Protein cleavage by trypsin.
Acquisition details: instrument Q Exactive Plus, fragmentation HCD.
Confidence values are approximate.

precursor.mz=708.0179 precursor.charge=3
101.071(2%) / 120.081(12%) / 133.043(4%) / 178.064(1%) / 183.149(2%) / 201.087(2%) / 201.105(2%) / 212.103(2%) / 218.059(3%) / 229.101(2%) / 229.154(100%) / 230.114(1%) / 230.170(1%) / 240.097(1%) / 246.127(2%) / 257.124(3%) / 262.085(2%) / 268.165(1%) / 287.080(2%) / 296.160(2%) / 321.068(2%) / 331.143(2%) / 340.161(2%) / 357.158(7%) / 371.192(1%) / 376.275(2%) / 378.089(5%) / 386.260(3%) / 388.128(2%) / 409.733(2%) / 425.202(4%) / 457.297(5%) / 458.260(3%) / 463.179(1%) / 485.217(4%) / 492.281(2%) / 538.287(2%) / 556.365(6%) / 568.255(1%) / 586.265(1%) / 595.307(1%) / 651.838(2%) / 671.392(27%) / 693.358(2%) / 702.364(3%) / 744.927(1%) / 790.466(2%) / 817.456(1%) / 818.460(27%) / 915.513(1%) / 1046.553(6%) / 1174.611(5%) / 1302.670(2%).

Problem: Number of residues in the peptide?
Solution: 17 amino acid residues.

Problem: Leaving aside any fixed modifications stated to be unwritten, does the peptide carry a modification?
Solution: Yes, as follows: a TMT 6/10/11-plex tag on the N-terminus, carbamidomethylation on C12 and carbamidomethylation on C13.

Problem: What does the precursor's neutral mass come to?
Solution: The m/z less the proton mass (1.00728), all multiplied by 3, is 2121.032 Da.

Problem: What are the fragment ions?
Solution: 101.071 immonium Q, 120.081 immonium F, 133.043 immonium C(cam), 201.105 int. PM-CO, 212.103 int. QT-H2O, 218.059 int. C(cam)G, 229.101 int. PM, 229.154 y2+, 230.114 int. QT, 230.170 tag ion, 257.124 int. QQ, 262.085 int. TC(cam), 268.165 int. GLP, 321.068 int. C(cam)C(cam), 331.143 int. C(cam)GL, 357.158 int. PMQ, 378.089 int. C(cam)C(cam)G, 386.260 b2+, 457.297 b3+, 485.217 int. PMQQ, 556.365 b4+, 586.265 int. PMQQT, 671.392 b5+, 790.466 a6+, 818.460 b6+, 915.513 b7+, 1046.553 b8+, 1174.611 b9+, 1302.670 b10+

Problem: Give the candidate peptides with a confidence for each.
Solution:
1. (tmt)-GVAVDFPMQQTC(cam)C(cam)GLPL, confident

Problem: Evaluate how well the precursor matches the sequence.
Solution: Using the theoretical m/z of 708.0159, one obtains an error of +2.8 ppm.

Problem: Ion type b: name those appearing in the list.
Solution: b2, b3, b4, b5, b6, b7, b8, b9 and b10.